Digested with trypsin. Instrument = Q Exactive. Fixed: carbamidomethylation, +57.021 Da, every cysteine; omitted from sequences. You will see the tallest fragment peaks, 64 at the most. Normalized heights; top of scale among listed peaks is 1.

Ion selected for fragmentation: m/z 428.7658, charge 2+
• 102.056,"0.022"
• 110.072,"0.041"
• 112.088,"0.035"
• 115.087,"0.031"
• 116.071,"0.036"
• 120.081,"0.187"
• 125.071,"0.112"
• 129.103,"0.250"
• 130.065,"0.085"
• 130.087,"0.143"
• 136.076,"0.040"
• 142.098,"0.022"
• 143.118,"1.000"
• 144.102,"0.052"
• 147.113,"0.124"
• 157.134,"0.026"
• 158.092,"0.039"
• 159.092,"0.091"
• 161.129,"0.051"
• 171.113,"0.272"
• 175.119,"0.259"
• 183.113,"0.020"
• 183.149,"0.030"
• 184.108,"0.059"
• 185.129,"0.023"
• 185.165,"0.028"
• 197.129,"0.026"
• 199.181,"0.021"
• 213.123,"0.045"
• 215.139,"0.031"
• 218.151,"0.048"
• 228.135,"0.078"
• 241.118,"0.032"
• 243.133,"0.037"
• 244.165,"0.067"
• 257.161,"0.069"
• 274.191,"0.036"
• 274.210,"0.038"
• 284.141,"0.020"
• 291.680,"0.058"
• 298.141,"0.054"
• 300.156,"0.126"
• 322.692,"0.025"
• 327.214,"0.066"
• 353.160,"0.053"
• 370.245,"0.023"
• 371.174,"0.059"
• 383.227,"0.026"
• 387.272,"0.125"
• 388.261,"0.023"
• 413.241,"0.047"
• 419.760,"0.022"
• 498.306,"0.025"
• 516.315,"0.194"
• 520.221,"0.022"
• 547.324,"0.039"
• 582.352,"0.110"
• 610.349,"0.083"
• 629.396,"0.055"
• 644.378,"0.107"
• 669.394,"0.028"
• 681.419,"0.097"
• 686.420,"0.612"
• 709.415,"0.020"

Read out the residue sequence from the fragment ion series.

Precursor m/z 428.7658, charge 2+, neutral mass 855.517 Da.

The y ladder begins at 19.018 (water plus a proton) and is read from the C-terminus:
y1 175.119: +156.101 = R
y2 274.191: +99.072 = V
y3 387.272: +113.081 = L/I
y4 516.315: +129.043 = E
y5 629.396: +113.081 = L/I
y6 686.420: +57.024 = G
What remains between the final y ion and the whole peptide (MH+)? 170.10 = maybe A + V, or G + L/I; order not shown

Series: b; read from: N-terminus; start: a proton (1.007):
b2 171.113: +170.106 = maybe A + V, or G + L/I; order not shown
b3 228.135: +57.022 = G

Combined: (170.106 Da)GLELVR. These steps give only the mass of each gap. I and L are not distinguished.

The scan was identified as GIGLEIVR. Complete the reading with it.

GI weighs 170.106, for the gap of 170.106.
Its calculated mass is 855.518 Da, and the precursor gives 855.517.

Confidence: near certain, 99%
Annotated peaks:
175.12,y1
274.19,y2
387.27,y3
516.32,y4
629.40,y5
686.42,y6
171.11,b2
228.14,b3
158.09,y1-NH3
257.16,y2-NH3
370.25,y3-NH3
498.31,y4-H2O
669.39,y6-NH3
143.12,a2
419.76,p-H2O^2
215.14,internal-LE-CO
243.13,internal-LE
300.16,internal-GLE
413.24,internal-IGLE
102.06,immonium E
112.09,immonium R-NH3